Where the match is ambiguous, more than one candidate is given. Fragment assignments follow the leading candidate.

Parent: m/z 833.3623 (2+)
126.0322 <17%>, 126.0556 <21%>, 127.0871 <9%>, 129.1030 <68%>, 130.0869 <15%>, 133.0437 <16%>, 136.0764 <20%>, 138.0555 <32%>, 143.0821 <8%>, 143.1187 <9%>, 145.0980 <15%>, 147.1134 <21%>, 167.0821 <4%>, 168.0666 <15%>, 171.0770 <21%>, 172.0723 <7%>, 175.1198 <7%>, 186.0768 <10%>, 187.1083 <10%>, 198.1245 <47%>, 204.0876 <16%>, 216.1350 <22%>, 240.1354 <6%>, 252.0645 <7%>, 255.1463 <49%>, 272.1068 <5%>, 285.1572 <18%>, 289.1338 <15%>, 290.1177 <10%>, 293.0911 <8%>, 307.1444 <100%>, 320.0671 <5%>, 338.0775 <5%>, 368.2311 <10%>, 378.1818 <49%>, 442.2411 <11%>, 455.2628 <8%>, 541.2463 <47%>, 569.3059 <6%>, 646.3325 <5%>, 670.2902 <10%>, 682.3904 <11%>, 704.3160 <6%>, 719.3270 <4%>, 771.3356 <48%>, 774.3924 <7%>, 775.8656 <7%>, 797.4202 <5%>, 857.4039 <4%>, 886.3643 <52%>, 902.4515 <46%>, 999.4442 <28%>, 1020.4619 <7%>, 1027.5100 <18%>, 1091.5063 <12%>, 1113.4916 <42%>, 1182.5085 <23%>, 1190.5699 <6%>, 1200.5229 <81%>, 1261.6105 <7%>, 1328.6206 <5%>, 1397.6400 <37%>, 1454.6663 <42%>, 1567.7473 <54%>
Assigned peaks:
y1: 147.1134
y2: 307.1444
y3: 378.1818
y4: 541.2463
y5: 670.2902
y6: 771.3356
y7: 886.3643
y8: 999.4442
y9: 1113.4916
y10: 1200.5229
y11: 1328.6206
y1-H2O: 129.1030
y1-NH3: 130.0869
y2-H2O: 289.1338
y2-NH3: 290.1177
y10-H2O: 1182.5085
y12-H3PO4: 1397.6400
y13-H3PO4: 1454.6663
b3-H3PO4: 240.1354
b4-H3PO4: 368.2311
b5-H3PO4: 455.2628
b6-H3PO4: 569.3059
b7-H3PO4: 682.3904
b8-H3PO4: 797.4202
b10-H3PO4: 1027.5100
b11-H3PO4: 1190.5699
b12-H3PO4: 1261.6105
a2: 143.1187
int(KS-H2O): 198.1245
int(KS): 216.1350
C(cam) immonium: 133.0437
Y immonium: 136.0764
Putative peptide: IGS(+79.97)KSNLDTEYAC(+57.02)K
How sure: secure, 99%
Alternative assignments: none
Mods: phosphorylation on S3 and carbamidomethylation on C13
Chemical formula: C66H109N18O28PS
Theoretical neutral mass: 1664.7117 Da
Error: -1.0 ppm
Cleavages seen: 11 of 13
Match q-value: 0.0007
Protein's organism: Exaiptasia diaphana
Precursor neutral mass: 1664.710 Da
Order taken from the database: I1-S3

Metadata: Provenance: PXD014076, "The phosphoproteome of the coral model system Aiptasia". The sample originates from Exaiptasia diaphana. Experimental condition: material: whole anemones; extract: TiO2 phosphopeptide enrichment after high pH fractionation. Cleaved with trypsin. Fragment peaks have been charge-reduced to 1+ wherever their charge could be determined.